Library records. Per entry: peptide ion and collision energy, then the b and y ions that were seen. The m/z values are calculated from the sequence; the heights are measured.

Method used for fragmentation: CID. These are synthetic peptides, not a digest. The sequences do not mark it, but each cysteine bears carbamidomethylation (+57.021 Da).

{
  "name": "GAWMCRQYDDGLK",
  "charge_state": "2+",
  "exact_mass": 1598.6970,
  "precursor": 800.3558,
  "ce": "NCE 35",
  "peak_list": [[1471.6456,6,"y11"],[1453.5988,34,"b12"],[1340.5146,12,"b11"],[1285.5664,8,"y10"],[1283.4932,81,"b10"],[1168.4663,100,"b9"],[1053.4393,14,"b8"],[994.4952,14,"y8"],[890.3760,13,"b7"],[838.3941,5,"y7"],[771.8450,25,"y12^2"],[762.3174,10,"b6"],[736.3265,90,"y11^2"],[710.3356,15,"y6"],[670.7610,7,"b11^2"],[643.2868,17,"y10^2"],[642.2502,8,"b10^2"],[606.2163,5,"b5"],[577.7666,8,"y9^2"],[547.2722,16,"y5"],[527.2233,6,"b8^2"],[446.1856,2,"b4"],[432.2453,57,"y4"],[381.6624,6,"b6^2"],[355.6714,4,"y6^2"],[317.2183,41,"y3"],[315.1452,9,"b3"],[260.1969,3,"y2"]]
}

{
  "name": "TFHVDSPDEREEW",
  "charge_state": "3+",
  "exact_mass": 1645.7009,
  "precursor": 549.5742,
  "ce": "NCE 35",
  "peak_list": [[1047.4377,1,"y8"],[1028.4320,1,"b9"],[960.4058,1,"y7"],[899.3893,2,"b8"],[863.3530,4,"y6"],[784.3624,1,"b7"],[773.3339,1,"y12^2"],[748.3260,5,"y5"],[721.8127,100,"b12^2"],[699.7997,1,"y11^2"],[687.3097,10,"b6"],[657.2914,11,"b11^2"],[631.2702,1,"y10^2"],[619.2834,4,"y4"],[600.2776,3,"b5"],[592.7702,5,"b10^2"],[524.2225,4,"y8^2"],[514.7196,7,"b9^2"],[485.2507,2,"b4"],[480.7065,11,"y7^2"],[463.1823,3,"y3"],[450.1983,11,"b8^2"],[432.1801,1,"y6^2"],[392.6848,3,"b7^2"],[386.1823,1,"b3"],[374.6667,1,"y5^2"],[344.1585,1,"b6^2"],[334.1397,1,"y2"],[310.1454,1,"y4^2"],[300.6425,1,"b5^2"],[249.1234,1,"b2"],[243.1290,1,"b4^2"],[205.0972,12,"y1"]]
}

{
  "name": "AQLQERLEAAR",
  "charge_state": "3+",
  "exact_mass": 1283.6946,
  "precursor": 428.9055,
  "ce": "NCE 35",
  "peak_list": [[844.4636,1,"y7"],[839.4734,1,"b7"],[726.3893,1,"b6"],[715.4210,1,"y6"],[607.3360,1,"y10^2"],[570.2882,1,"b5"],[559.3198,1,"y5"],[543.3067,100,"y9^2"],[520.2802,1,"b9^2"],[486.7647,22,"y8^2"],[484.7616,2,"b8^2"],[446.2358,2,"y4"],[441.2456,1,"b4"],[420.2403,2,"b7^2"],[363.6983,1,"b6^2"],[358.2141,3,"y6^2"],[317.1932,2,"y3"],[313.1870,4,"b3"],[246.1561,1,"y2"],[223.6215,1,"y4^2"],[200.1030,15,"b2"],[175.1190,1,"y1"],[159.1002,1,"y3^2"]]
}

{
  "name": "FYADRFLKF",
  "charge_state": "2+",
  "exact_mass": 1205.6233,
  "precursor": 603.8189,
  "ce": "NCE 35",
  "peak_list": [[1059.5621,3,"y8"],[1041.5516,7,"b8"],[913.4567,100,"b7"],[896.4988,43,"y7"],[825.4617,7,"y6"],[800.3726,9,"b6"],[710.4348,17,"y5"],[653.3042,6,"b5"],[554.3337,3,"y4"],[530.2847,48,"y8^2"],[521.2795,28,"b8^2"],[497.2031,8,"b4"],[457.2320,2,"b7^2"],[448.7531,8,"y7^2"],[413.2345,1,"y6^2"],[407.2653,3,"y3"],[400.6899,1,"b6^2"],[382.1761,4,"b3"],[355.7210,1,"y5^2"],[311.1390,19,"b2"],[294.1812,17,"y2"]]
}

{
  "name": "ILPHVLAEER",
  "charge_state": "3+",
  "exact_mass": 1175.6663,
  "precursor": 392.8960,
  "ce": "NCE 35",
  "peak_list": [[873.5193,1,"b8"],[853.4526,1,"y7"],[744.4767,1,"b7"],[716.3937,1,"y6"],[673.4396,1,"b6"],[617.3253,1,"y5"],[560.3555,1,"b5"],[532.2984,2,"y9^2"],[504.2412,1,"y4"],[501.7846,1,"b9^2"],[475.7563,100,"y8^2"],[461.2871,1,"b4"],[437.2633,1,"b8^2"],[433.2041,1,"y3"],[427.2299,1,"y7^2"],[372.7420,1,"b7^2"],[358.7005,1,"y6^2"],[337.2234,1,"b6^2"],[324.2282,1,"b3"],[309.1663,1,"y5^2"],[304.1616,1,"y2"],[280.6814,1,"b5^2"],[252.6243,1,"y4^2"],[231.1472,1,"b4^2"],[227.1754,10,"b2"],[217.1057,1,"y3^2"],[175.1190,1,"y1"]]
}

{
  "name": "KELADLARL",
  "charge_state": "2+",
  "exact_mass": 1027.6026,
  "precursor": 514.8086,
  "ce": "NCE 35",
  "peak_list": [[900.5149,89,"y8"],[897.5153,2,"b8"],[771.4723,100,"y7"],[741.4141,3,"b7"],[670.3770,4,"b6"],[658.3882,51,"y6"],[587.3511,32,"y5"],[557.2930,20,"b5"],[472.3242,51,"y4"],[450.7611,2,"y8^2"],[449.2613,39,"b8^2"],[442.2660,8,"b4"],[386.2398,1,"y7^2"],[371.2289,11,"b3"],[371.2107,11,"b7^2"],[359.2401,12,"y3"],[294.1792,1,"y5^2"],[288.2030,2,"y2"],[279.1501,1,"b5^2"],[258.1448,8,"b2"]]
}

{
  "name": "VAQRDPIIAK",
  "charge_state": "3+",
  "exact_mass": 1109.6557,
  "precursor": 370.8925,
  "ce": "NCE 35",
  "peak_list": [[893.5203,1,"b8"],[812.4988,1,"y7"],[780.4363,1,"b7"],[667.3522,2,"b6"],[656.3978,1,"y6"],[570.2994,5,"b5"],[541.3708,15,"y5"],[506.3009,65,"y9^2"],[482.7823,1,"b9^2"],[470.7823,100,"y8^2"],[455.2725,1,"b4"],[447.2638,1,"b8^2"],[444.3181,2,"y4"],[406.7531,6,"y7^2"],[390.7218,5,"b7^2"],[334.1797,4,"b6^2"],[331.2340,15,"y3"],[328.7025,1,"y6^2"],[299.1714,1,"b3"],[285.6534,24,"b5^2"],[271.1891,10,"y5^2"],[228.1399,1,"b4^2"],[218.1499,1,"y2"],[171.1128,10,"b2"],[166.1206,1,"y3^2"],[147.1128,1,"y1"],[109.5786,1,"y2^2"]]
}

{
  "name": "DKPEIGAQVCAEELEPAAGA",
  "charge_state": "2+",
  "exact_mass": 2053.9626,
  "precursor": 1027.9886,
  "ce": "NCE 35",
  "peak_list": [[1908.9008,1,"b18"],[1837.8636,1,"b17"],[1811.8480,12,"y18"],[1714.7953,1,"y17"],[1669.7738,100,"b15"],[1585.7527,2,"y16"],[1540.7312,23,"b14"],[1472.6686,5,"y15"],[1427.6471,11,"b13"],[1415.6471,1,"y14"],[1344.6100,4,"y13"],[1298.6045,13,"b12"],[1216.5514,6,"y12"],[1169.5619,8,"b11"],[1117.4830,11,"y11"],[1098.5248,7,"b10"],[983.4648,24,"b19^2"],[970.4751,4,"y19^2"],[957.4524,6,"y10"],[954.9540,61,"b18^2"],[938.4942,40,"b9"],[919.4355,15,"b17^2"],[886.4153,4,"y9"],[883.9169,4,"b16^2"],[839.4258,10,"b8"],[835.3905,8,"b15^2"],[770.8692,1,"b14^2"],[757.3727,4,"y8"],[714.3272,2,"b13^2"],[711.3672,6,"b7"],[649.8059,1,"b12^2"],[640.3301,2,"b6"],[628.3301,3,"y7"],[585.2846,1,"b11^2"],[583.3086,4,"b5"],[515.2460,7,"y6"],[470.2245,1,"b4"],[386.2034,41,"y5"],[341.1819,1,"b3"]]
}

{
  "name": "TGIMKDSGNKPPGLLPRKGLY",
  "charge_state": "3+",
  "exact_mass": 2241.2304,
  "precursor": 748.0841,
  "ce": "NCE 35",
  "peak_list": [[1596.9220,1,"y15"],[1509.8900,1,"y14"],[1509.8093,1,"b15"],[1396.7253,1,"b14"],[1338.8256,1,"y12"],[1283.6412,1,"b13"],[1226.6198,1,"b12"],[1210.7307,22,"y11"],[1129.5670,1,"b11"],[1113.6779,27,"y10"],[1071.0986,1,"y20^2"],[1042.5879,1,"y19^2"],[1032.5143,42,"b10"],[1031.0854,1,"b20^2"],[1016.6251,9,"y9"],[986.0458,22,"y18^2"],[974.5435,1,"b19^2"],[959.6036,3,"y8"],[946.0327,1,"b18^2"],[920.5256,31,"y17^2"],[904.4193,8,"b9"],[881.9853,1,"b17^2"],[856.4781,45,"y16^2"],[846.5196,9,"y7"],[803.9347,1,"b16^2"],[798.9647,32,"y15^2"],[790.3763,4,"b8"],[755.4487,6,"y14^2"],[755.4083,6,"b15^2"],[733.4355,15,"y6"],[733.3549,15,"b7"],[698.8663,3,"b14^2"],[669.9164,6,"y12^2"],[646.3229,7,"b6"],[642.3243,1,"b13^2"],[636.3828,1,"y5"],[605.8690,100,"y11^2"],[565.2872,6,"b11^2"],[557.3426,14,"y10^2"],[531.2960,2,"b5"],[516.7607,1,"b10^2"],[508.8162,2,"y9^2"],[480.3055,2,"y8^2"],[480.2816,2,"y4"],[452.7133,1,"b9^2"],[423.7634,1,"y7^2"],[403.2010,2,"b4"],[367.2214,1,"y6^2"],[367.1811,1,"b7^2"],[352.1867,1,"y3"],[318.6950,1,"y5^2"],[295.1652,1,"y2"],[272.1605,4,"b3"],[266.1516,1,"b5^2"]]
}

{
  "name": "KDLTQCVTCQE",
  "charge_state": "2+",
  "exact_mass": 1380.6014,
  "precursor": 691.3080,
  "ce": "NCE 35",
  "peak_list": [[1253.5137,2,"y10"],[1234.5554,5,"b10"],[1138.4867,6,"y9"],[1106.4969,35,"b9"],[1025.4027,8,"y8"],[946.4662,44,"b8"],[924.3550,9,"y7"],[845.4186,78,"b7"],[796.2964,31,"y6"],[746.3502,14,"b6"],[636.2657,10,"y5"],[617.7814,100,"b10^2"],[586.3195,32,"b5"],[553.7521,10,"b9^2"],[537.1973,40,"y4"],[473.7368,2,"b8^2"],[458.2609,8,"b4"],[436.1497,20,"y3"],[423.2129,1,"b7^2"],[357.2133,5,"b3"],[276.1190,11,"y2"],[244.1292,3,"b2"]]
}

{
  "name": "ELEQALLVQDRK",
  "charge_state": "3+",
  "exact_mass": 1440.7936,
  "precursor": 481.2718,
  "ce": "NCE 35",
  "peak_list": [[1139.5942,1,"b10"],[1024.5674,1,"b9"],[942.5731,1,"y8"],[896.5088,1,"b8"],[871.5359,1,"y7"],[797.4404,1,"b7"],[758.4519,1,"y6"],[684.3563,1,"b6"],[656.8828,1,"y11^2"],[648.3513,1,"b11^2"],[645.3679,1,"y5"],[600.3408,62,"y10^2"],[571.2722,1,"b5"],[546.2994,1,"y4"],[535.8195,100,"y9^2"],[500.2351,1,"b4"],[471.7902,87,"y8^2"],[436.2716,53,"y7^2"],[418.2408,1,"y3"],[379.7296,66,"y6^2"],[372.1765,1,"b3"],[323.1876,24,"y5^2"],[303.2139,4,"y2"],[273.6534,6,"y4^2"],[243.1339,1,"b2"],[209.6241,1,"y3^2"],[152.1106,2,"y2^2"],[147.1128,1,"y1"]]
}

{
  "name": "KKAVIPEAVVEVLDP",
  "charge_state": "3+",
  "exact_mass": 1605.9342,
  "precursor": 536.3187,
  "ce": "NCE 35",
  "peak_list": [[1164.6987,1,"b11"],[1067.5619,1,"y10"],[1035.6561,1,"b10"],[936.5877,1,"b9"],[841.4666,1,"y8"],[837.5193,1,"b8"],[770.4294,1,"y7"],[766.4822,1,"b7"],[746.4427,100,"b14^2"],[739.9269,2,"y14^2"],[688.9292,30,"b13^2"],[671.3610,1,"y6"],[637.4396,1,"b6"],[632.3872,5,"b12^2"],[582.8530,3,"b11^2"],[572.2926,1,"y5"],[540.3868,1,"b5"],[518.3317,11,"b10^2"],[468.7975,2,"b9^2"],[443.2500,1,"y4"],[427.3027,1,"b4"],[419.2633,1,"b8^2"],[344.1816,1,"y3"],[328.2343,2,"b3"],[319.2234,1,"b6^2"],[257.1972,1,"b2"],[231.0975,5,"y2"],[214.1550,1,"b4^2"]]
}